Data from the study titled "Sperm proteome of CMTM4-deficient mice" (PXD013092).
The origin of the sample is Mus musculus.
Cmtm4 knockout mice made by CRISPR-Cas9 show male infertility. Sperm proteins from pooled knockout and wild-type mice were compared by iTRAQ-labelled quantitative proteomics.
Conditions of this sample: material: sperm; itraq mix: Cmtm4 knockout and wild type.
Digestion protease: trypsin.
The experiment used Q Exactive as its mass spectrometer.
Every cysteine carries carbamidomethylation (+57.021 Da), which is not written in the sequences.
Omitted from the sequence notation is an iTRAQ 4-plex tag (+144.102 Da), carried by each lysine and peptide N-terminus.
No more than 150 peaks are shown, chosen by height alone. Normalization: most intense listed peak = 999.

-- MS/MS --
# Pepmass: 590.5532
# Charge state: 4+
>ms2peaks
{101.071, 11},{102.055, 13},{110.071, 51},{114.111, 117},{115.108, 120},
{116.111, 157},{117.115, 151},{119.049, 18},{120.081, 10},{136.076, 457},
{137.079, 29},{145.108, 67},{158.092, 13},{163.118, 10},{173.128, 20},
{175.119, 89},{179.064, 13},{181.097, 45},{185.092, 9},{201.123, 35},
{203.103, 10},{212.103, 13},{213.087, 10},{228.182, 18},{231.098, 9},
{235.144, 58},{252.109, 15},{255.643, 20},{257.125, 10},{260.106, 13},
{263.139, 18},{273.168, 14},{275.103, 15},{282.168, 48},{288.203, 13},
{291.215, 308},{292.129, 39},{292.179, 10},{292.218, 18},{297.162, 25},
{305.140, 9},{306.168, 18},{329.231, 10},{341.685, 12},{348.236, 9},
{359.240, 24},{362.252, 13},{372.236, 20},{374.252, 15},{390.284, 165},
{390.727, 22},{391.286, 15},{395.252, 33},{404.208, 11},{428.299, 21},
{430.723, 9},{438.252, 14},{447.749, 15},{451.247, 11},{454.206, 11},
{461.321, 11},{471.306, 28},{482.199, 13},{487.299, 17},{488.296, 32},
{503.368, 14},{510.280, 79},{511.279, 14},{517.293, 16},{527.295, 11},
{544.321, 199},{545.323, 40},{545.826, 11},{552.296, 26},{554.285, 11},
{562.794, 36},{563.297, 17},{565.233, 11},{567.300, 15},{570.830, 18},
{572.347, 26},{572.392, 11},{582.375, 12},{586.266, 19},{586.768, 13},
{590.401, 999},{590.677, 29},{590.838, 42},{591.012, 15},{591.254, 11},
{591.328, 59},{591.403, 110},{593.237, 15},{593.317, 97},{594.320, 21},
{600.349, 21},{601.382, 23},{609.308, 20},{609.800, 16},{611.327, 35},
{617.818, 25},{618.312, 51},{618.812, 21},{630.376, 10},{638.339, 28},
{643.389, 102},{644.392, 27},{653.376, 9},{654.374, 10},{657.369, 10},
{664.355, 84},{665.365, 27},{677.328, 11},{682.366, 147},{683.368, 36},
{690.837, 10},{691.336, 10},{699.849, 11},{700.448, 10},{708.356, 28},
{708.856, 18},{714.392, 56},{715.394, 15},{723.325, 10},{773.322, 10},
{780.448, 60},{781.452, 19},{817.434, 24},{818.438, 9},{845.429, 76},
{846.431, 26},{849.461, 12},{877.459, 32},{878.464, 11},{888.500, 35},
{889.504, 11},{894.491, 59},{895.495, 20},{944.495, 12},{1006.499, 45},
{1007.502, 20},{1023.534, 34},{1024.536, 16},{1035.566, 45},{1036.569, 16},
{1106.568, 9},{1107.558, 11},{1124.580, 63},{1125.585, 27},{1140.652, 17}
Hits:
1. HIDTAYVYQTENHVGQAIR [high, 99%]
Modifications: only the fixed ones
Molecular formula: C101[13C]3H159N30[15N]O32
Mass error: -0.1 ppm
Matched intensity: 55%
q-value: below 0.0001
Species: Mus musculus
Order not shown by the fragments: none
Peak assignments: Imm-Q at 101.071, Imm-E at 102.055, Imm-H at 110.071, reporter at 114.111, reporter at 115.108, reporter at 116.111, reporter at 117.115, Imm-Y at 136.076, Imm-Y+i at 137.079, whole tag at 145.108, y1-NH3 at 158.092, y1 at 175.119, TE-CO internal at 203.103, TE-H2O internal at 213.087, TE internal at 231.098, YV-CO internal at 235.144, NH internal at 252.109, b3^2 at 255.643, GQA internal at 257.125, YV internal at 263.139, b1 at 282.168, y2 at 288.203, YQ internal at 292.129, b4-H2O^2 at 297.162, b4^2 at 306.168, b5^2 at 341.685, y3 at 359.240, y7^2 at 390.727, b2 at 395.252, y8^2 at 447.749, TENH internal at 482.199, y4 at 487.299, b3 at 510.280, b3+i at 511.279, y5-NH3 at 527.295, y5 at 544.321, y5+i at 545.323, b8^2 at 554.285, y10^2 at 562.794, y10^2+i at 563.297, b4-H2O at 593.317, b4-H2O+i at 594.320, b9-H2O^2 at 609.308, b9-NH3^2 at 609.800, b4 at 611.327, y11-H2O^2 at 617.818, b9^2 at 618.312, b9^2+i at 618.812, y6 at 643.389, y6+i at 644.392, a5 at 654.374, b5-H2O at 664.355, b5 at 682.366, b5+i at 683.368, b17^3 at 691.336, y12^2 at 708.356, y12^2+i at 708.856, y7 at 780.448, y7+i at 781.452, a6 at 817.434, a6+i at 818.438, b6 at 845.429, b6+i at 846.431, y8-NH3 at 877.459, y8-NH3+i at 878.464, y8 at 894.491, y8+i at 895.495, b7 at 944.495, y9-NH3 at 1006.499, y9-NH3+i at 1007.502, y9 at 1023.534, y9+i at 1024.536, y10-H2O at 1106.568, b8 at 1107.558, y10 at 1124.580, y10+i at 1125.585